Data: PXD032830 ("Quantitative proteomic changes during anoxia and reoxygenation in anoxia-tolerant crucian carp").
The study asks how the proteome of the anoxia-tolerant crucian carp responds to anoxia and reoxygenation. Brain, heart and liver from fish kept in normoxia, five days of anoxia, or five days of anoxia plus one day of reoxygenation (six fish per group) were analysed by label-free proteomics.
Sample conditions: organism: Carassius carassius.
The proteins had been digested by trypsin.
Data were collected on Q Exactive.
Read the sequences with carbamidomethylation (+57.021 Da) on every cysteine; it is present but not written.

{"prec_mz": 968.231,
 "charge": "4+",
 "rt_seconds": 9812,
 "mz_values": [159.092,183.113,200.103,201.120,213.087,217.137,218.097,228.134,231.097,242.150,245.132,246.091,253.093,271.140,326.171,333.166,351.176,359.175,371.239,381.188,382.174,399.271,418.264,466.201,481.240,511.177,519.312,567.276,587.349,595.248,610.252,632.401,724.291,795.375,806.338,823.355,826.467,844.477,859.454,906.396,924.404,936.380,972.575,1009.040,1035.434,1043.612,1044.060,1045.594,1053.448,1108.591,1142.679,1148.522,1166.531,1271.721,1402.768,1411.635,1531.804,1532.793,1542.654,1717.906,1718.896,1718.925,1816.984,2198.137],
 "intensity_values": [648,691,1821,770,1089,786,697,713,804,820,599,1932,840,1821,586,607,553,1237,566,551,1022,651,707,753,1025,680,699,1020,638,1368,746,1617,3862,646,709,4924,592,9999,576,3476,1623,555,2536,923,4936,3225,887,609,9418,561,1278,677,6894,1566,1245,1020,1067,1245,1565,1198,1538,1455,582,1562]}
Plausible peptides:
#1 NVHDEEVTELMNMIQAAQVSVEMEVAKPDLTSALK, 0.99
Formula: C164H273N43O58S3
Calculated monoisotopic mass: 3868.8897 Da
Bond coverage: 23 of 34
Neutral mass: 3868.895 Da
Annotated peaks: internal QA at 200.103, y4-17^2 at 201.120, internal PD at 213.087, internal LM-28 at 217.137, internal MN-28 at 218.097, internal QV at 228.134, internal TE at 231.097, internal IQ at 242.150, internal LM at 245.132, internal MN at 246.091, internal HD at 253.093, internal QAA at 271.140, internal PDL at 326.171, b3-18 at 333.166, b3 at 351.176, internal LMN at 359.175, y4 at 418.264, b4 at 466.201, internal HDEE at 511.177, y5 at 519.312, b5 at 595.248, y6 at 632.401, b6 at 724.291, b7-17 at 806.338, b7 at 823.355, y8-18 at 826.467, y8 at 844.477, y16^2 at 859.454, b8-18 at 906.396, b8 at 924.404, y9 at 972.575, b9-18 at 1035.434, y10 at 1043.612, y20^2 at 1044.060, b9 at 1053.448, y11 at 1142.679, b10-18 at 1148.522, b10 at 1166.531, y12 at 1271.721, y13 at 1402.768, b12 at 1411.635, y14 at 1531.804, b13 at 1542.654, y16 at 1717.906, y16 iso1 at 1718.896, y17 at 1816.984, y21-17 at 2198.137